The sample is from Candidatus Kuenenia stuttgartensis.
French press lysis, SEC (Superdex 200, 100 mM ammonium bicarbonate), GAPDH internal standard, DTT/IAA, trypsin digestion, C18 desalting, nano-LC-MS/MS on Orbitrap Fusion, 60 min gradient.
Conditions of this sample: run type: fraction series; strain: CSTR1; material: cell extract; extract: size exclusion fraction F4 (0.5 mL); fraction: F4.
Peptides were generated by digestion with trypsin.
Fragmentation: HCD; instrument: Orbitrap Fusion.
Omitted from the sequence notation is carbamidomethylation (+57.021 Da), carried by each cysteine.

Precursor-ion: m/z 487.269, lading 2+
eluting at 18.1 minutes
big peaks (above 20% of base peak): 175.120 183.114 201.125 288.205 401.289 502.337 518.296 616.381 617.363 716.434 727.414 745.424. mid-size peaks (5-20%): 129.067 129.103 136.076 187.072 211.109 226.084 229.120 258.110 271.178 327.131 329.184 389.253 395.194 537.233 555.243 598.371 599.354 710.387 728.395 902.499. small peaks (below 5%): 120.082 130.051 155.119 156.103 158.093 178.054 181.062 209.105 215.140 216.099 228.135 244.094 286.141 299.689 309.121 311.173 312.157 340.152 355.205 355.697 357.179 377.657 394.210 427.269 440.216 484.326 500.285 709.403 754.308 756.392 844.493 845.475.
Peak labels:
617.363,y5
175.120,y1
288.205,y2
518.296,y4
716.434,y6
258.110,b3
599.354,y5-H2O
129.067,b2
389.253,y3
902.499,y8
271.178,y2-NH3
329.184,a4
845.475,y7
357.179,b4
286.141,GEV internal
500.285,y4-H2O
158.093,y1-NH3
Suggested sequence: AGEVVETLR
Estimated confidence: 99%
Alternative assignments: none
Modified residues: none
Monoisotopic mass: 972.5240 Da
Bond coverage: 8 of 8
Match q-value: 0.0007
From protein: V-type ATP synthase alpha chain (atpA, Q1Q3P5)
Protein's organism: Kuenenia stuttgartiensis
Measured neutral mass: 972.523 Da
Probable second peptide in the scan: EVENTLIR/2 at m/z 487.27, with b2 229.120, y3 401.289, y4 502.337, y5 616.381, y6 745.424, y7 844.493